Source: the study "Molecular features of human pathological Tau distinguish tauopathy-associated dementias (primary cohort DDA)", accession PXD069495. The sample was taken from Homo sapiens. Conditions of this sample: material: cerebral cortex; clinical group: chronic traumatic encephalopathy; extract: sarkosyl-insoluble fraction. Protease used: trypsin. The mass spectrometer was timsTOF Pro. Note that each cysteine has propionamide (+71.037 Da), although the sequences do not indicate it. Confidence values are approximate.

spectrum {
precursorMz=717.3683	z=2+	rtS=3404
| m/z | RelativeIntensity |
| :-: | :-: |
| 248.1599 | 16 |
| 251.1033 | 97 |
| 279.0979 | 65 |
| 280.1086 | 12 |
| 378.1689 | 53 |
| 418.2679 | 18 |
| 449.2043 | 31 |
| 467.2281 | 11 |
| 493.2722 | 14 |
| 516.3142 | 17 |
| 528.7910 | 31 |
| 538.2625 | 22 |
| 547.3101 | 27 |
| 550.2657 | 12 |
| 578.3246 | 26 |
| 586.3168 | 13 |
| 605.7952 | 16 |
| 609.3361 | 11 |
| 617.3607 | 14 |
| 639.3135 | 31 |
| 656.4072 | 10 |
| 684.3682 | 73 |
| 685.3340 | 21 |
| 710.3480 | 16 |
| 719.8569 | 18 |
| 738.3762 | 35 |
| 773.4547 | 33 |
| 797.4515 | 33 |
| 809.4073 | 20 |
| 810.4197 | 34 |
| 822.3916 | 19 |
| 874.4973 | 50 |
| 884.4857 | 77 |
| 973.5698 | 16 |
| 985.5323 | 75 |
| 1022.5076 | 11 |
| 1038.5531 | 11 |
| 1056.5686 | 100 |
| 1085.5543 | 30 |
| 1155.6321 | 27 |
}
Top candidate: DYVATSIHEAVTK
Assignment confidence: 99%
Other contenders: none
Elemental formula: C63H100N16O22; Calculated mass: 1432.7198 Da; Explained intensity: 63%; Bonds covered: 9 of 12; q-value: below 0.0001; From protein: Aspartate aminotransferase, cytoplasmic (GOT1, P17174); Residues: 399-411; Protein's organism: Homo sapiens; Peptide ends: one end was not made by the enzyme; Residues the ladder does not order: D1-Y2, A10-V11, T12-K13
Interpreted peaks:
y2 248.1599
a2 251.1033
b2 279.0979
b3 378.1689
y4 418.2679
b4 449.2043
int(SIHE) 467.2281
y9^2 493.2722
y10^2 528.7910
y5 547.3101
y11^2 578.3246
y6 684.3682
y7 797.4515
y8 884.4857
y9 985.5323
y10-H2O 1038.5531
y10 1056.5686
y11 1155.6321